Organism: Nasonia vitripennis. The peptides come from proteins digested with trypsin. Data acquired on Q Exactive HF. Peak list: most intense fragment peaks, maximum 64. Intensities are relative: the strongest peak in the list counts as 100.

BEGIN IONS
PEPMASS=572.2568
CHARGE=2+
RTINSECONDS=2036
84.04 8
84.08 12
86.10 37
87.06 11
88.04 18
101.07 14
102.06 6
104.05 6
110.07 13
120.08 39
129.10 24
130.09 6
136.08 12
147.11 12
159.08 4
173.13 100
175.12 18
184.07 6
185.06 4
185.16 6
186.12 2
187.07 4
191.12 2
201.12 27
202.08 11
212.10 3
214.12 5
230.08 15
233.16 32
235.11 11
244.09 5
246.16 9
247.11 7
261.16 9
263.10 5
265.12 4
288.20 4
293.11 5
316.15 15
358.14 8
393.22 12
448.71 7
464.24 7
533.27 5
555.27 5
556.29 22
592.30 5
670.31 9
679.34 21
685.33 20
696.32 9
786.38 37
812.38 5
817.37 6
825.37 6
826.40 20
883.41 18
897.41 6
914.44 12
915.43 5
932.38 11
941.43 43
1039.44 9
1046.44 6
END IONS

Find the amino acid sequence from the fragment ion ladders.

Precursor m/z 572.2568, charge 2+, neutral mass 1142.499 Da.

With water plus a proton (19.018) as the starting point, the y ladder from the C-terminus reads:
y1 175.12: +156.10 = R
y2 246.16: +71.04 = A
y3 393.22: +147.06 = F
y4 556.29: +163.07 = Y
y5 685.33: +129.04 = E
y6 786.38: +101.05 = T
y7 914.44: +128.06 = Q
MH+ minus the last y ion: 229.07 = possibly D + N (order not shown)

b series | from N-terminus | start H+ (1.007):
b2 230.08: +229.07 = possibly D + N (order not shown)
b3 358.14: +128.06 = Q

Result: [229.07]QTEYFAR, incomplete where a mass is shown.

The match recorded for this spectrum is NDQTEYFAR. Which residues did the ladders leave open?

The gap of 229.07 is ND, calculated 229.070.
Calculated mass 1142.499 Da; observed 1142.499 Da.

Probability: 99%
Fragment matches: 84.04 -> E-H2O immonium; 87.06 -> a1; 88.04 -> D immonium; 101.07 -> Q immonium; 102.06 -> E immonium; 120.08 -> F immonium; 136.08 -> Y immonium; 175.12 -> y1; 202.08 -> a2; 230.08 -> b2; 246.16 -> y2; 358.14 -> b3; 393.22 -> y3; 448.71 -> y7-H2O 2+; 556.29 -> y4; 685.33 -> y5; 786.38 -> y6; 897.41 -> y7-NH3; 914.44 -> y7